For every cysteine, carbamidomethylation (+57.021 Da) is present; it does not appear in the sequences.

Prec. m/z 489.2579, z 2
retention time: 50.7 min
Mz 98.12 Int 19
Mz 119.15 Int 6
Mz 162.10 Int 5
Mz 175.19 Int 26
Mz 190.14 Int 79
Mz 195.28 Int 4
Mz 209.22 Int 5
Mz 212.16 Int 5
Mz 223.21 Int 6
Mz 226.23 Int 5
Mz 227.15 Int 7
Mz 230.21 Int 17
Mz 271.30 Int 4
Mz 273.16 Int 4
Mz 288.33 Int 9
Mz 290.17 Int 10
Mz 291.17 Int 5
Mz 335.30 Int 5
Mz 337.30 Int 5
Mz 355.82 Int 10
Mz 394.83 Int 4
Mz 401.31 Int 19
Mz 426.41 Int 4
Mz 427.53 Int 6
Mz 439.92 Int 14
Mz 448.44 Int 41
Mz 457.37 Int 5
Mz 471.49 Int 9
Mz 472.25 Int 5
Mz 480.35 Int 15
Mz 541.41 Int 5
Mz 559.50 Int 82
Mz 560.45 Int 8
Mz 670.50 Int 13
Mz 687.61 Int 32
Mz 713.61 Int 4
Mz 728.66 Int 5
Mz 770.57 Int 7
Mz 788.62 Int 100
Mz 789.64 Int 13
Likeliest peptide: (ac)-M(ox)TQASLIR, probability 99%
Modified residues: acetylation on the N-terminus and oxidation on M1 | Monoisotopic mass: 976.5012 Da | Error: +0.1 ppm | Explained intensity: 68% | Bonds covered: 5 of 7 | Protein: Uncharacterized protein DR_1314 (DR_1314, Q9RUR8) | Position in protein: 1-8 | Species: Deinococcus radiodurans | Residues whose order the peaks leave open: A4-L6
Annotated peaks:
- y7, 788.62
- y5, 559.50
- b1, 190.14
- y6, 687.61
- y1, 175.19
- y3 or b3-H2O, 401.31
- prec-H2O^2, 480.35
- y6-NH3, 670.50
- y7 isotope, 789.64
- y2, 288.33
- y5 isotope, 560.45
- y7-H2O, 770.57
- b2, 291.17
- y5-H2O, 541.41
- a1, 162.10
- b2-H2O, 273.16
- y7^2, 394.83

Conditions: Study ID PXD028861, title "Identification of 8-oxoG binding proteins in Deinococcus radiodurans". Source species: Deinococcus radiodurans R1 = ATCC 13939 = DSM 20539. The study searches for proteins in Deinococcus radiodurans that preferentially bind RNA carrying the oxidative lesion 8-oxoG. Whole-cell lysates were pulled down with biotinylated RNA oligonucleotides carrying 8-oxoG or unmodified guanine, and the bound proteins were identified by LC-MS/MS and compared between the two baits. Recorded for this sample: strain: R1 (ATCC 13939); material: whole-cell lysate; genotype: wild type; treatment: 8-oxoG-modified RNA bait; medium: TGY; time: harvested at OD600 0.8; extract: RNA affinity pull-down eluate. The digesting enzyme was trypsin. Acquired with HCD fragmentation. Fragment m/z values are accurate only to about 0.5.